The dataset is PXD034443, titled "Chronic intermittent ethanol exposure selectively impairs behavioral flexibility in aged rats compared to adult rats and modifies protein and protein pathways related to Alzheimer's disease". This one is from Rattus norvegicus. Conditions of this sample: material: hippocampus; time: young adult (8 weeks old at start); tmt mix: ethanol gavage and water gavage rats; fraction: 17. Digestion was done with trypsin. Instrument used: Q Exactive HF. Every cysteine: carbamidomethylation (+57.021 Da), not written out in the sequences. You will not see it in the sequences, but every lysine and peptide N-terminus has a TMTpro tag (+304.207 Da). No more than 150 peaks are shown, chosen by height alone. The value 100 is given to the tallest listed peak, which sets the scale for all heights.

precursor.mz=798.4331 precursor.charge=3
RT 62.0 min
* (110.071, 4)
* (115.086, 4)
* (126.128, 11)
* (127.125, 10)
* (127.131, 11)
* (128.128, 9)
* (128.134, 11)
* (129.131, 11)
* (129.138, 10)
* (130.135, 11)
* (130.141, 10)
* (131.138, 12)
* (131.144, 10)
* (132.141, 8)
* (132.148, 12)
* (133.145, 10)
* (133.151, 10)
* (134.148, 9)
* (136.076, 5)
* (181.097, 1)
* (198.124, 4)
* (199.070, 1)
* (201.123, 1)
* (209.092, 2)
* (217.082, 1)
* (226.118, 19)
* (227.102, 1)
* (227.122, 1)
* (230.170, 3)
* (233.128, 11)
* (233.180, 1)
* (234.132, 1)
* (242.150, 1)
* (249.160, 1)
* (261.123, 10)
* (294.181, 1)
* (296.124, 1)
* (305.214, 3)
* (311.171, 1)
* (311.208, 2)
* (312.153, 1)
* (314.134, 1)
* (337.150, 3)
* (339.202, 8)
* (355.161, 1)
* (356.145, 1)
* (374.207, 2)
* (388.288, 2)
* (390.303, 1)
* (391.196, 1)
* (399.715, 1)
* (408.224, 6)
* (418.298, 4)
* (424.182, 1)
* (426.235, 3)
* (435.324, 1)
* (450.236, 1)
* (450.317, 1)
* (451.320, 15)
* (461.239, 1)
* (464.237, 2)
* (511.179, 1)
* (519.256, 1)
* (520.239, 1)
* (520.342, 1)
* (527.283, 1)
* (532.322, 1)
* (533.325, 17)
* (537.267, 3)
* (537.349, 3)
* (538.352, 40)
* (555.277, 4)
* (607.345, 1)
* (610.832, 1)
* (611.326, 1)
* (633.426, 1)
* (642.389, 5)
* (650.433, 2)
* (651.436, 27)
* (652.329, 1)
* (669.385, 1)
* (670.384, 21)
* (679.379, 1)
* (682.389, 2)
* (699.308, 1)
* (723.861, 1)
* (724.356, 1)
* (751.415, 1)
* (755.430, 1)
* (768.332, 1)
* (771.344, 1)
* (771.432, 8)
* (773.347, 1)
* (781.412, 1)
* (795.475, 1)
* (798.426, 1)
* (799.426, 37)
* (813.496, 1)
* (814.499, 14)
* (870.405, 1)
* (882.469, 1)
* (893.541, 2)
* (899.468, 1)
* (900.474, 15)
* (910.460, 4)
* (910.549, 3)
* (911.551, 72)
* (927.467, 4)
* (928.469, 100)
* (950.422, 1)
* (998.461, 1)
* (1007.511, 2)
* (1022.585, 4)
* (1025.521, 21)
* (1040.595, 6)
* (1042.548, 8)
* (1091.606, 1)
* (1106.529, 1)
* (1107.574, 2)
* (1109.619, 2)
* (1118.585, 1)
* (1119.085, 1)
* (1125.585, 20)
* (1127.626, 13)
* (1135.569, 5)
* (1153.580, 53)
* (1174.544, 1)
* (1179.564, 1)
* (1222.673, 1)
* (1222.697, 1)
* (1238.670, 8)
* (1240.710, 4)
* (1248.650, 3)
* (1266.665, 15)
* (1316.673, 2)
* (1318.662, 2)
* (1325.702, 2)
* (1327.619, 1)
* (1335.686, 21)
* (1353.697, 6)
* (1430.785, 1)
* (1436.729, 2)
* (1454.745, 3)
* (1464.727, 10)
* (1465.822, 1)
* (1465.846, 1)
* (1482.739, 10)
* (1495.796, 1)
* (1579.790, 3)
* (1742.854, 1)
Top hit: LDHEEPQLSEPYLSK
Assignment confidence: 99%
PTMs: only the fixed ones | Formula: C95[13C]14H171N21[15N]4O34 | Monoisotopic mass: 2392.2771 Da | Precursor mass error: +0.1 ppm | Intensity explained: 85% | Bond coverage: 13 of 14 | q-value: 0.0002 | From protein: Ganglioside-induced differentiation-associated protein 1-like 1 (Gdap1l1, B4F774) | Location: 206-220 | Precursor neutral mass: 2392.277 Da
Assignments: 451.320 y1, 538.352 y2, 651.436 y3, 814.499 y4, 911.551 y5, 1040.595 y6, 1127.626 y7, 1240.710 y8, 1465.822 y10, 418.298 b1, 533.325 b2, 670.384 b3, 928.469 b5, 1025.521 b6, 1153.580 b7, 1266.665 b8, 1353.697 b9, 1482.739 b10, 1579.790 b11, 1742.854 b12, 520.342 y2-H2O, 633.426 y3-H2O, 893.541 y5-H2O, 1022.585 y6-H2O, 1109.619 y7-H2O, 1222.697 y8-H2O, 781.412 b4-H2O, 910.460 b5-H2O, 1007.511 b6-H2O, 1135.569 b7-H2O, 1248.650 b8-H2O, 1335.686 b9-H2O, 1464.727 b10-H2O, 390.303 a1, 642.389 a3, 900.474 a5, 1125.585 a7, 1238.670 a8, 1325.702 a9, 1454.745 a10, 198.124 internal-PQ-CO, 199.070 internal-SE-H2O, 201.123 internal-LS, 209.092 internal-EP-H2O, 217.082 internal-SE, 226.118 internal-PQ, 227.102 internal-EP, 233.128 internal-PY-CO, 242.150 internal-QL, 261.123 internal-PY, 296.124 internal-SEP-H2O, 314.134 internal-SEP, 337.150 internal-EPQ-H2O, 339.202 internal-PQL, 355.161 internal-EPQ, 356.145 internal-EEP, 374.207 internal-PYL, 426.235 internal-PQLS, 461.239 internal-PYLS, 511.179 internal-DHEE, 555.277 internal-PQLSE, 652.329 internal-PQLSEP, 110.071 imm H, 136.076 imm Y, 305.214 intact tag, 126.128 tag reporter, 127.125 tag reporter, 127.131 tag reporter, 128.128 tag reporter, 128.134 tag reporter, 129.131 tag reporter, 129.138 tag reporter, 130.135 tag reporter, 130.141 tag reporter, 131.138 tag reporter, 131.144 tag reporter, 132.141 tag reporter, 132.148 tag reporter, 133.145 tag reporter, 133.151 tag reporter, 134.148 tag reporter, 227.122 internal-PQ M+1, 234.132 internal-PY-CO M+1